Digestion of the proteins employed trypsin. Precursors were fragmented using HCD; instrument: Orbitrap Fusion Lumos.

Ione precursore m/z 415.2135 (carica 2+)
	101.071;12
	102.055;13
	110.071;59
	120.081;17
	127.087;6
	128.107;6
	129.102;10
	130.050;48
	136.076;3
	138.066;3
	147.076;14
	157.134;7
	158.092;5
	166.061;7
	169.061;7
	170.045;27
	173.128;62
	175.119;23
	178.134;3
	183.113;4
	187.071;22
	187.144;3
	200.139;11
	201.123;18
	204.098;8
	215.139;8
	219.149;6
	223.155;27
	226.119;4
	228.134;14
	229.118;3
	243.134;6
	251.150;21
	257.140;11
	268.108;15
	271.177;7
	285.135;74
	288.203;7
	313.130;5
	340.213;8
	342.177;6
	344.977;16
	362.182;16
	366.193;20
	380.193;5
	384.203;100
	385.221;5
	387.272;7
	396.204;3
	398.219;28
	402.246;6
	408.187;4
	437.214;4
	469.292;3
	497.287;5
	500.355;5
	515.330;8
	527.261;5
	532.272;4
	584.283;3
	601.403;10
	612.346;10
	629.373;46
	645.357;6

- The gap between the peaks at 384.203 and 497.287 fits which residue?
  The spacing of 113.084 matches leucine or isoleucine (L/I), whose residue mass is 113.084.

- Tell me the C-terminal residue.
  Glutamine, symbol Q.

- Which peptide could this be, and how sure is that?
  VFHIEGQ
Est. probability: 85%
Not ruled out: none

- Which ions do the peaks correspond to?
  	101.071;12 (imm Q)
	102.055;13 (imm E)
	110.071;59 (imm H)
	120.081;17 (imm F)
	127.087;6 (?)
	128.107;6 (?)
	129.102;10 (?)
	130.050;48 (y1-NH3)
	136.076;3 (?)
	138.066;3 (?)
	147.076;14 (y1)
	157.134;7 (?)
	158.092;5 (?)
	166.061;7 (?)
	169.061;7 (?)
	170.045;27 (?)
	173.128;62 (?)
	175.119;23 (?)
	178.134;3 (?)
	183.113;4 (?)
	187.071;22 (y2-NH3)
	187.144;3 (?)
	200.139;11 (?)
	201.123;18 (?)
	204.098;8 (y2)
	215.139;8 (?)
	219.149;6 (a2)
	223.155;27 (?)
	226.119;4 (?)
	228.134;14 (?)
	229.118;3 (?)
	243.134;6 (?)
	251.150;21 (?)
	257.140;11 (?)
	268.108;15 (?)
	271.177;7 (?)
	285.135;74 (?)
	288.203;7 (?)
	313.130;5 (?)
	340.213;8 (?)
	342.177;6 (b6++)
	344.977;16 (?)
	362.182;16 (int HIE-H2O)
	366.193;20 (b3-H2O)
	380.193;5 (int HIE)
	384.203;100 (b3)
	385.221;5 (?)
	387.272;7 (?)
	396.204;3 (?)
	398.219;28 (int FHI)
	402.246;6 (?)
	408.187;4 (?)
	437.214;4 (int HIEG)
	469.292;3 (a4)
	497.287;5 (b4)
	500.355;5 (?)
	515.330;8 (?)
	527.261;5 (int FHIE)
	532.272;4 (?)
	584.283;3 (?)
	601.403;10 (?)
	612.346;10 (?)
	629.373;46 (?)
	645.357;6 (?)

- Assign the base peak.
  The ion at m/z 384.203 is b3, corresponding to the first 3 residues (VFH), charge 1+.

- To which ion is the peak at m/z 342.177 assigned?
  The signal at m/z 342.177 corresponds to b6++, namely the first 6 residues (VFHIEG), charge 2+.

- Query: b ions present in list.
  b3, b4 and b6.